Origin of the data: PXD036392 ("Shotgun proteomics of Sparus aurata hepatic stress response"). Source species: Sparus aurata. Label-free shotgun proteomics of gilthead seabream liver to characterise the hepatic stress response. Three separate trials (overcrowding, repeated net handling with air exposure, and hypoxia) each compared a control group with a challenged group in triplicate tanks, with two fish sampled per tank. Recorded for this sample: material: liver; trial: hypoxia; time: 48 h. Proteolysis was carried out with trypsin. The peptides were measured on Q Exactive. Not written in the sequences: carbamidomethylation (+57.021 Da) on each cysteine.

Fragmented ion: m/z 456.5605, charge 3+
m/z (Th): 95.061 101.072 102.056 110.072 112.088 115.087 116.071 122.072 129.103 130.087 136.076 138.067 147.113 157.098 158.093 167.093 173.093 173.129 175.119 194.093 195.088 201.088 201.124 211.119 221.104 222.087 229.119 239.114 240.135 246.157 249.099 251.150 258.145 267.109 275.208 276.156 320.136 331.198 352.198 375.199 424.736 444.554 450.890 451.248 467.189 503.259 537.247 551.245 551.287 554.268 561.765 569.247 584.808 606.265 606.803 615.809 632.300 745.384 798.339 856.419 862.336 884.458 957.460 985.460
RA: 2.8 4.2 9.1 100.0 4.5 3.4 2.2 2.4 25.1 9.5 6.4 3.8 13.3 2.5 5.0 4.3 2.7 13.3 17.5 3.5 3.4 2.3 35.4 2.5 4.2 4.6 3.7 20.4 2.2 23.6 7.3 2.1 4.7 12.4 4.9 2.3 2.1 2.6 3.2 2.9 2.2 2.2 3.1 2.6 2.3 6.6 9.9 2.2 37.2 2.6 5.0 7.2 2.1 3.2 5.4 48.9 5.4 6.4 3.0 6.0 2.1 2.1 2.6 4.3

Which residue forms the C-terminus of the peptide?
Arginine, R.

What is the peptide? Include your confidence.
HEAERLEQEAR
Chance of being right: 99%

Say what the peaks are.
101.072 -> imm Q; 102.056 -> imm E; 110.072 -> imm H; 112.088 -> imm R-NH3; 158.093 -> y1-NH3+; 173.093 -> int. EA-CO; 175.119 -> y1+; 201.088 -> int. EA; 239.114 -> a2+; 246.157 -> y2+; 249.099 -> b2-H2O+; 267.109 -> b2+; 320.136 -> b3-H2O+; 375.199 -> y3+; 450.890 -> prec-NH3+++; 451.248 -> y7++; 467.189 -> b4+; 503.259 -> y4+; 551.287 -> y9++; 561.765 -> b9++; 606.265 -> b5-NH3+; 606.803 -> y10-H2O++; 615.809 -> y10++; 632.300 -> y5+; 745.384 -> y6+; 884.458 -> y7-NH3+

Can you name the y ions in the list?
y1, y2, y3, y4, y5, y6, y7, y9 and y10.

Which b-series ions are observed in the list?
b2, b4 and b9.

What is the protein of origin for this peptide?
Major vault protein (MVP, A0A671WGR6), residues 696 to 706.

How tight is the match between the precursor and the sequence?
The theoretical m/z is 456.5603, which gives an error of +0.5 ppm.